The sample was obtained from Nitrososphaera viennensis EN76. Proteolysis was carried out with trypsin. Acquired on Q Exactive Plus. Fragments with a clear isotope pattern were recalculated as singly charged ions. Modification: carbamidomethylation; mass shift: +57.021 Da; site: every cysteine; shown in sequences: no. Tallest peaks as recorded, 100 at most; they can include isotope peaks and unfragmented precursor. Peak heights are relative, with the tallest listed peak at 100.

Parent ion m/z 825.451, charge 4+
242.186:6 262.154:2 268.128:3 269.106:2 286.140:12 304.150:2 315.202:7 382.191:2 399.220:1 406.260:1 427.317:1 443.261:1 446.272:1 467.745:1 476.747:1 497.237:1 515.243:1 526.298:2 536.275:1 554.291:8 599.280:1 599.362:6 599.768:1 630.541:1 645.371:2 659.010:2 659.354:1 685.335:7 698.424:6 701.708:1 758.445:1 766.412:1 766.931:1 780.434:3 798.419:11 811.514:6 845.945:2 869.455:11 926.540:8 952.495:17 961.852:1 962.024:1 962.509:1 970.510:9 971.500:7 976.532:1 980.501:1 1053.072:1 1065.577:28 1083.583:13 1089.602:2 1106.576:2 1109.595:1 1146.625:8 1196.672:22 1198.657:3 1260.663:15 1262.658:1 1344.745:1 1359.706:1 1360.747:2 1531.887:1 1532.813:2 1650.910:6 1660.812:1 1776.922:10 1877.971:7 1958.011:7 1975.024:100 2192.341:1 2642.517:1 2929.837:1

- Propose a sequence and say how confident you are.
  * TTTIHMLATLLKPTSGTATVNGYDIVRQPAK (confidence 99%)

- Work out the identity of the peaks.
  242.19: LK internal | 269.11: HM internal | 286.14: b3-H2O | 304.15: b3 | 315.20: y3 | 382.19: IHM internal | 399.22: b4-H2O | 406.26: y7 2+ | 443.26: y4 | 476.75: b9-H2O 2+ | 515.24: PTSGTA internal | 526.30: a5 | 536.28: b5-H2O | 554.29: b5 | 599.36: y5 | 659.01: y19 3+ | 685.34: b6 | 698.42: y6 | 701.71: y20 3+ | 766.41: y14 2+ | 798.42: b7 | 811.51: y7 | 869.46: b8 | 926.54: y8 | 952.50: b9-H2O | 962.02: b19-NH3 2+ | 970.51: b9 | 1065.58: b10-H2O | 1083.58: b10 | 1089.60: y9 | 1146.63: y10 | 1196.67: b11 | 1260.66: y11 | 1532.81: b29-NH3 2+ | 1776.92: y17 | 1877.97: y18 | 1958.01: y19-NH3 | 1975.02: y19

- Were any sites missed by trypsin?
  1 (after R27).

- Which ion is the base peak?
  Ion: y19. m/z: 1975.024. Corresponds to the last 19 residues (PTSGTATVNGYDIVRQPAK), charge 1+.

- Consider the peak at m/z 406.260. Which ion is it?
  The signal at m/z 406.260 corresponds to y7 2+, namely the last 7 residues (IVRQPAK), charge 2+.

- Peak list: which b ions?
  b3, b5, b6, b7, b8, b9, b10 and b11.